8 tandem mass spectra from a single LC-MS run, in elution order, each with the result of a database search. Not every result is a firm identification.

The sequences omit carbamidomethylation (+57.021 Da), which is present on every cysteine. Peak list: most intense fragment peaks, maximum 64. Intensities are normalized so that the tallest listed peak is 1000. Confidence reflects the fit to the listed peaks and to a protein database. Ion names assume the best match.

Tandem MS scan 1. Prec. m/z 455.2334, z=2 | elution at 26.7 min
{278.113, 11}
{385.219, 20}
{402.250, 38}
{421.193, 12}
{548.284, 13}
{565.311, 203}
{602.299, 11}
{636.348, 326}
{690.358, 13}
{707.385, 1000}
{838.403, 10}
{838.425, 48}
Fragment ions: [(402.250, "y3 +NIR"), (565.311, "y4 +Y"), (636.348, "y5 +A"), (707.385, "y6 +A"), (838.425, "y7 +M"), (385.219, "y3-NH3"), (548.284, "y4-NH3"), (690.358, "y6-NH3"), (278.113, "int(YN)")]
Top candidate: AMAAYNIR, almost certain

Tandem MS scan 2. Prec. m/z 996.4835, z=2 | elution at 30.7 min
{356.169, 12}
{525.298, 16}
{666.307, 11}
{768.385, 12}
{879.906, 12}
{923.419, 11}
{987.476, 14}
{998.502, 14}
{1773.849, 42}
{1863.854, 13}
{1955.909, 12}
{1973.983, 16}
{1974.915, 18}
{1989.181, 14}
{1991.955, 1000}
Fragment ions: [(525.298, "y4"), (768.385, "y6 +QD"), (1773.849, "y14"), (356.169, "b3 +AFH"), (666.307, "b5 +YF"), (879.906, "b14++"), (923.419, "b15++ +S"), (987.476, "precursor-H2O++")]
Top candidate: AFHYFDSIKDQDKYSK, highly likely

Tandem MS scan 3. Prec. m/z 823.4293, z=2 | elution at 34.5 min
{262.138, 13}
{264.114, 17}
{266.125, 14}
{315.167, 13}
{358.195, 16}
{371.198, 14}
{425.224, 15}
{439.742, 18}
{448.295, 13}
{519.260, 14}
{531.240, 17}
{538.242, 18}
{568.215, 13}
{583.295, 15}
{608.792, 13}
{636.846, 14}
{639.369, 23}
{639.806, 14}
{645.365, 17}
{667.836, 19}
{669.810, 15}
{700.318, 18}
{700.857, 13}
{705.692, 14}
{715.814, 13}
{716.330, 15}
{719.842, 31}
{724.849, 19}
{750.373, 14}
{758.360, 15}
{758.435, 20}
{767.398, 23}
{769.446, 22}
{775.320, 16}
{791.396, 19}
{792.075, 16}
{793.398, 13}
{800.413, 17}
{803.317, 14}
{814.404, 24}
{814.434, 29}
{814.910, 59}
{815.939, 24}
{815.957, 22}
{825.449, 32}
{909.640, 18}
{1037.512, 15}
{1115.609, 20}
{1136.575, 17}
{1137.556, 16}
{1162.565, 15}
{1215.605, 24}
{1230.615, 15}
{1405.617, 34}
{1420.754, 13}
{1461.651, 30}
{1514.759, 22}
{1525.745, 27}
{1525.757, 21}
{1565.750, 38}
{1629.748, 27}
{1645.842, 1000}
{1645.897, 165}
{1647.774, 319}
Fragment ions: [(645.365, "y5"), (1115.609, "y9"), (1230.615, "y10 +D"), (315.167, "b3 +SNI"), (531.240, "b5 +TD"), (775.320, "b7 +DE"), (750.373, "b13++"), (814.404, "precursor-H2O++"), (814.910, "precursor-NH3++"), (1645.842, "precursor")]
Top candidate: SNITDDELLDRVQK, highly likely

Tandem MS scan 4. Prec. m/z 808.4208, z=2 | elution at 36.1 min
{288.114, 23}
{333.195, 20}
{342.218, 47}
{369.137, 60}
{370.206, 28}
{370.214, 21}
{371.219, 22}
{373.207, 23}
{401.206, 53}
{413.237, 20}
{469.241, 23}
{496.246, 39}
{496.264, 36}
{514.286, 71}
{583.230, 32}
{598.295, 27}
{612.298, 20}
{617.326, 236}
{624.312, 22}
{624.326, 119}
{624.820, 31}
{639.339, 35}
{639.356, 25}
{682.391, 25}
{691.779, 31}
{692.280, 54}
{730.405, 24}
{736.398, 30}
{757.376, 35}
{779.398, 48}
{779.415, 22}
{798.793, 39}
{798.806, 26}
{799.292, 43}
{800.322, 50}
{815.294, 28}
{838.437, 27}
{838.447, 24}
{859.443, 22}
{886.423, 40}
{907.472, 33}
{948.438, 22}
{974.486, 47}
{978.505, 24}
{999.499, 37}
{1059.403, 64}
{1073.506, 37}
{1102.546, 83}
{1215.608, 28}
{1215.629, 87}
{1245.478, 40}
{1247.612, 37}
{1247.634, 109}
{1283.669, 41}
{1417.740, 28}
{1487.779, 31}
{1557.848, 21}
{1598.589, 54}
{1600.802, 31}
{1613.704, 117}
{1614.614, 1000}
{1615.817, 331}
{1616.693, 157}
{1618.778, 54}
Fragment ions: [(617.326, "y6"), (730.405, "y7 +I"), (859.443, "y8 +E"), (974.486, "y9 +D"), (1102.546, "y10 +Q"), (1215.629, "y11 +L"), (288.114, "b3 +TGE"), (401.206, "b4 +I"), (514.286, "b5 +L"), (757.376, "b7 +QD"), (886.423, "b8 +E"), (999.499, "b9 +I"), (624.326, "b6-H2O"), (373.207, "a4"), (1615.817, "precursor")]
Top candidate: TGEILQDEIPNTTGK, almost certain

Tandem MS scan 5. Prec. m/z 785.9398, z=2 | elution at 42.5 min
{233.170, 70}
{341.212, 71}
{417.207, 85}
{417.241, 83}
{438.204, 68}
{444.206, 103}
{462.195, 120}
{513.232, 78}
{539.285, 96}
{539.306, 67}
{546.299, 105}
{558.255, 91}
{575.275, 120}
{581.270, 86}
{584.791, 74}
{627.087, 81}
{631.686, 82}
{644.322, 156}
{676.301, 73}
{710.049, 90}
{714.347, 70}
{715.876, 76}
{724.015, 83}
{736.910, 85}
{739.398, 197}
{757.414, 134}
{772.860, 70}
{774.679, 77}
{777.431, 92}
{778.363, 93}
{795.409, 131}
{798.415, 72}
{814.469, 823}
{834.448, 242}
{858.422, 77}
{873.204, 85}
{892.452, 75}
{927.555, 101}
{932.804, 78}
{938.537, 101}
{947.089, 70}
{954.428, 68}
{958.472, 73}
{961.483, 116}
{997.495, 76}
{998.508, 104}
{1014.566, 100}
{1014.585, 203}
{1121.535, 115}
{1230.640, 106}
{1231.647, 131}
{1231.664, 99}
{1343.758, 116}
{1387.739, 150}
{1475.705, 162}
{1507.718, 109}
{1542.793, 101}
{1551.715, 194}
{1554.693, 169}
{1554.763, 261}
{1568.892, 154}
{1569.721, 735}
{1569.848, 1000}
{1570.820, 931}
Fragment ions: [(814.469, "y7"), (927.555, "y8 +I"), (1014.585, "y9 +S"), (1230.640, "y11 +SE"), (1343.758, "y12 +I"), (341.212, "b3 +VQI"), (644.322, "b6 +SES"), (757.414, "b7 +I"), (539.285, "b5-H2O"), (739.398, "b7-H2O"), (777.431, "precursor-NH3++"), (1231.647, "y11 13C")]
Top candidate: VQISESIPENITIK, highly likely

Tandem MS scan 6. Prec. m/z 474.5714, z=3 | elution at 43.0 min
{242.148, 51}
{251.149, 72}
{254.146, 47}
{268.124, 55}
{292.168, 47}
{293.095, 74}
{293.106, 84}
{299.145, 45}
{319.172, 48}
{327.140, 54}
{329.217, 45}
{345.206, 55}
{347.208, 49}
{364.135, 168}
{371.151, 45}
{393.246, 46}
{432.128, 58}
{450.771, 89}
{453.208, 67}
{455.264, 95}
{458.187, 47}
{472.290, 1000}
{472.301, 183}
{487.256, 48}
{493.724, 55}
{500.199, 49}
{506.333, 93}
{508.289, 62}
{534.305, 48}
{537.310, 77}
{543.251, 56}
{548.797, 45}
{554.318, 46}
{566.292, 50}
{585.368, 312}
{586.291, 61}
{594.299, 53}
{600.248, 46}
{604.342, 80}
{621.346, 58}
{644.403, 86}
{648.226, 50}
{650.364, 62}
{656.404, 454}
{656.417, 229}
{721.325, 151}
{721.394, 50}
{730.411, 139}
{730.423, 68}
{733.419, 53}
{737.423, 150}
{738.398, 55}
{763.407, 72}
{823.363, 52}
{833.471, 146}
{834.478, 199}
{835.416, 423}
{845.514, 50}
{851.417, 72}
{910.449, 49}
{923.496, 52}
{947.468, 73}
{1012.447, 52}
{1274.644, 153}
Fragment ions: [(393.246, "y3 +FVK"), (506.333, "y4 +I"), (730.423, "y6 +SH"), (594.299, "y10++"), (1274.644, "y11 +S"), (1012.447, "b9-NH3")]
Top candidate: FSDNDLSHIFVK, highly likely

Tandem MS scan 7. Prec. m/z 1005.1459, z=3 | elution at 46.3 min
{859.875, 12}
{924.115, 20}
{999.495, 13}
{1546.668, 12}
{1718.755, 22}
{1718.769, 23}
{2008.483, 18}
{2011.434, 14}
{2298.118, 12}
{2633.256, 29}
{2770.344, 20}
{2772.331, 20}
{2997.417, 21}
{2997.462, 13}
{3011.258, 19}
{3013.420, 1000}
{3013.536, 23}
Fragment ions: [(2633.256, "y23"), (924.115, "y24+++ +H"), (1546.668, "b13"), (1718.755, "b15 +AT"), (859.875, "b15++"), (3013.420, "precursor")]
Top candidate: GWHSSYVDTYNVHATPTYFILDANNK, about even

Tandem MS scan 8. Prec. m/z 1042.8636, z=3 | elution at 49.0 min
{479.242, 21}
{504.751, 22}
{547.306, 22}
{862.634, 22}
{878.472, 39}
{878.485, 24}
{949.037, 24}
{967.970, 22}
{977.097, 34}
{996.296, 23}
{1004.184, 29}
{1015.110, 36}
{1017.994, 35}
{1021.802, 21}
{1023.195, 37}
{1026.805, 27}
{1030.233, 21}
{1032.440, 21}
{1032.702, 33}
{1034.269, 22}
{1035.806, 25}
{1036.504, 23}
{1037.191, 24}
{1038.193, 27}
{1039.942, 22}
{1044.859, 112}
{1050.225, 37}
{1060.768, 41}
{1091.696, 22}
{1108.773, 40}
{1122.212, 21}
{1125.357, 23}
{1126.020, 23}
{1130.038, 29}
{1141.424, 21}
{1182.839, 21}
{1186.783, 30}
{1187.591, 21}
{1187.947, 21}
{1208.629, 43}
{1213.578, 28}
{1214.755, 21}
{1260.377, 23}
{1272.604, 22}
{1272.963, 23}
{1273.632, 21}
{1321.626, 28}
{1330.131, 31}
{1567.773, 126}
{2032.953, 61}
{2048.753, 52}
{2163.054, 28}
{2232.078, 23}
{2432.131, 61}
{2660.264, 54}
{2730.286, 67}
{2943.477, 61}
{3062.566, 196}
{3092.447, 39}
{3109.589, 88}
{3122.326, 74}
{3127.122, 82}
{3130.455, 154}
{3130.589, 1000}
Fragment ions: [(878.472, "y8"), (547.306, "y10++ +KS"), (1208.629, "y11 +D"), (1567.773, "y14 +PFD"), (1272.604, "y22++"), (1330.131, "y23++ +D"), (2730.286, "y24 +A"), (1321.626, "y23-NH3++"), (2232.078, "b20-NH3"), (1037.191, "precursor-NH3+++")]
Top candidate: ALVLADITCNKNM(ox)VPFDDKSPFTTSGIR, highly likely

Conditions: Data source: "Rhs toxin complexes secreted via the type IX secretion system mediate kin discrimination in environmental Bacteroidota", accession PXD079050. The analysed material came from Chryseobacterium nematophagum. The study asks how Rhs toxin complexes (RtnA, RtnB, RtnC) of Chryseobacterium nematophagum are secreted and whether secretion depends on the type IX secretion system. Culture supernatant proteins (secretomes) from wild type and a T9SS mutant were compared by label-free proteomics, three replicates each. Recorded for this sample: material: culture supernatant (secreted proteins); time: overnight culture; extract: TCA precipitation. The digestion used trypsin. Instrument | timsTOF HT.